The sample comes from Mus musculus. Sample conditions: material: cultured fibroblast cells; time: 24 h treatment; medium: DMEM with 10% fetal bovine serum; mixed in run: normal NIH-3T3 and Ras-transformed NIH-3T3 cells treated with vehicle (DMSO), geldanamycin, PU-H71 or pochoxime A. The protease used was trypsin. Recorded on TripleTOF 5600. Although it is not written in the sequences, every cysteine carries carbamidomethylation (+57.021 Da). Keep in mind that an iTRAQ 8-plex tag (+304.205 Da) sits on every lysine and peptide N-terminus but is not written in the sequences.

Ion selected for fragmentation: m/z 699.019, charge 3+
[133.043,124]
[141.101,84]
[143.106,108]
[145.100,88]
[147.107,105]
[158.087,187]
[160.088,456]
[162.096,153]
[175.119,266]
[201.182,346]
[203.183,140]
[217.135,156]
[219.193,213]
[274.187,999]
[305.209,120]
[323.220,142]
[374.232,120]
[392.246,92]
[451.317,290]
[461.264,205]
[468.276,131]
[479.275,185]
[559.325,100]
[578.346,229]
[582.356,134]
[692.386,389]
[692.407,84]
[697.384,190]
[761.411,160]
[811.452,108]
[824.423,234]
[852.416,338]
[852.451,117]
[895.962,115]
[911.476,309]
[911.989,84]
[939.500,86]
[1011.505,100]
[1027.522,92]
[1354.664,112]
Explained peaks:
| m/z | ion |
|---|---|
| 692.39 | b4 |
| 852.42 | b5 |
| 451.32 | y1 |
| 824.42 | a5 |
| 578.35 | b3 |
| 461.26 | b2-H2O |
| 697.38 | y3 |
| 479.28 | b2 |
| 582.36 | y2 |
| 133.04 | immonium C(cam) |
| 392.25 | b1 |
Best hit: SSVNCPFSSQDMK - 99%
Chemical formula: C74[13C]14H143N23[15N]2O29S2 | Calculated monoisotopic mass: 2094.0335 Da | Share of listed intensity explained: 31% | Backbone bonds with an ion: 8 of 12 | Taxon: Mus musculus | Residues the ladder does not order: P6-Q10